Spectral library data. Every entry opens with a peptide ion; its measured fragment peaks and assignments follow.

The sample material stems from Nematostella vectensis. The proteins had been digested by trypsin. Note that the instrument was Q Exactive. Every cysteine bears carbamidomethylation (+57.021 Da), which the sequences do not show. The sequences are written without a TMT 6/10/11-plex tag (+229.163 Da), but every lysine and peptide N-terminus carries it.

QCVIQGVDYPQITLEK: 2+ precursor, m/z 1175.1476
101.071: 41 imm(Q)
110.071: 77
136.075: 106 imm(Y)
138.054: 73
140.047: 310
150.054: 40
158.135: 38
164.046: 45
168.065: 107
175.118: 102
176.159: 159
182.057: 50
188.159: 93
204.086: 99
226.118: 141 internal PQ
230.169: 1000 intact tag
248.180: 55
266.078: 71
284.088: 41
289.094: 63
307.104: 112
325.114: 85
330.233: 113 a1
339.201: 52 internal PQI
358.227: 304 b1
369.209: 70
376.275: 522 y1
422.238: 55
487.305: 46 y2-H2O
490.262: 55 a2
505.317: 244 y2
518.258: 454 b2
526.316: 68
589.331: 239 a3
617.325: 489 b3
618.401: 147 y3
702.412: 73 a4
719.447: 264 y4
730.410: 474 b4
747.433: 45
832.534: 98 y5
858.467: 356 b5
915.489: 188 b6
960.586: 41 y6
1014.558: 149 b7
1057.642: 461 y7
1112.547: 40 b8-NH3
1129.584: 543 b8
1166.138: 43 precursor-H2O^2
1166.640: 121 precursor-NH3^2
1220.703: 332 y8
1264.641: 78
1292.645: 303 b9
1335.729: 177 y9
1434.799: 47 y10
1491.821: 139 y11
1602.855: 119 y12-NH3
1612.869: 39
1619.855: 61
1630.822: 58
1732.937: 80
1792.008: 56
1974.007: 48 b15
2192.156: 112
Match confidence: 99%

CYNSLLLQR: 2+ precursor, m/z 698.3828
101.071: 107 imm(Q)
102.055: 48
110.071: 345
112.087: 63 imm(R-NH3)
116.070: 66
120.081: 212
124.087: 224
133.043: 42 imm(C(cam))
136.075: 112 imm(Y)
140.047: 161
158.092: 96 y1-NH3
158.136: 99
175.118: 669 y1
176.159: 173
188.159: 149
218.149: 44
230.169: 1000 intact tag
242.149: 56
247.196: 156
268.139: 52
271.175: 45
286.149: 124 y2-NH3
303.176: 50 y2
338.181: 70
362.205: 107 a1
368.667: 72
376.274: 223
377.671: 47
390.199: 170 b1
393.232: 78
399.232: 45 y3-NH3
404.227: 50
442.246: 152
470.756: 152
487.304: 60
513.300: 51
524.991: 49
525.325: 549
525.661: 236
527.296: 50
553.260: 53 b2
598.330: 53
615.389: 41
652.877: 42
666.383: 56
667.302: 80 b3
689.404: 47
689.869: 82 precursor-NH3^2
726.337: 50 a4
732.411: 103
736.324: 48 b4-H2O
754.335: 274 b4
839.423: 90 a5
843.506: 68 y7
849.402: 46 b5-H2O
867.419: 373 b5
980.503: 287 b6
1006.564: 156 y8
1045.624: 61
1093.588: 98 b7
1166.593: 128
1220.599: 89
1237.630: 249
1238.627: 937
Match confidence: 99%